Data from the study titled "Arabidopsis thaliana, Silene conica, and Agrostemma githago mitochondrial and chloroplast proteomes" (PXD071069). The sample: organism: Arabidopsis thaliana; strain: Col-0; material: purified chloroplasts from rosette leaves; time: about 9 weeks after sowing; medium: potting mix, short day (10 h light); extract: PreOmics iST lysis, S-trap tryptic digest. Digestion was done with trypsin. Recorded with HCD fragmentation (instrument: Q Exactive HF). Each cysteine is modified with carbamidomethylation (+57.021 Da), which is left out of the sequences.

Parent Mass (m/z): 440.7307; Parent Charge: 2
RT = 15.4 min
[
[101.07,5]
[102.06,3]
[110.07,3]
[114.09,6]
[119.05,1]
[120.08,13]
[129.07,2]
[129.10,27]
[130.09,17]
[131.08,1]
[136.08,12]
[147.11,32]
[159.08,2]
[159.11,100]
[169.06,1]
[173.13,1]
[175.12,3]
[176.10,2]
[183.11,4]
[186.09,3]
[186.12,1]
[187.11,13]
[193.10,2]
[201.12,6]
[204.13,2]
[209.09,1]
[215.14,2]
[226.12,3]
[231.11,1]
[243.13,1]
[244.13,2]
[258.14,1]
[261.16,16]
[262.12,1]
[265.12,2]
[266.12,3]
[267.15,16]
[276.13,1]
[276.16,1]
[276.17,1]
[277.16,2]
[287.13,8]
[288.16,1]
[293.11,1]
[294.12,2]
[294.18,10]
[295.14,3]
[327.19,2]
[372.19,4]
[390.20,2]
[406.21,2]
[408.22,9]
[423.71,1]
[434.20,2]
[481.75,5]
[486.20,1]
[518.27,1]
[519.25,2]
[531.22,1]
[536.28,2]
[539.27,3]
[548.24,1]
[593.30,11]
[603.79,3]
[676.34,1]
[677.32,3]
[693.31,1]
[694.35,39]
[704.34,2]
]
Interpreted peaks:
mz,ion
147.11,y1+
261.16,y2+
408.22,y3+
536.28,y4+
593.30,y5+
694.35,y6+
187.11,b2+
288.16,b3+
129.10,y1-H2O+
130.09,y1-NH3+
244.13,y2-NH3+
518.27,y4-H2O+
519.25,y4-NH3+
676.34,y6-H2O+
677.32,y6-NH3+
159.11,a2+
131.08,internal TG-CO
159.08,internal TG
173.13,internal VT-CO
183.11,internal VT-H2O
186.09,internal GQ
201.12,internal VT
258.14,internal VTG
262.12,internal FN
276.13,internal QF
287.13,internal TGQ
434.20,internal TGQF
101.07,Q immonium
120.08,F immonium
Ranking:
- SVTGQFNK (very high, 99%)
PTMs: none; Molecular formula: C38H61N11O13; Mass error: +2.1 ppm; Backbone bonds with an ion: 6 of 7; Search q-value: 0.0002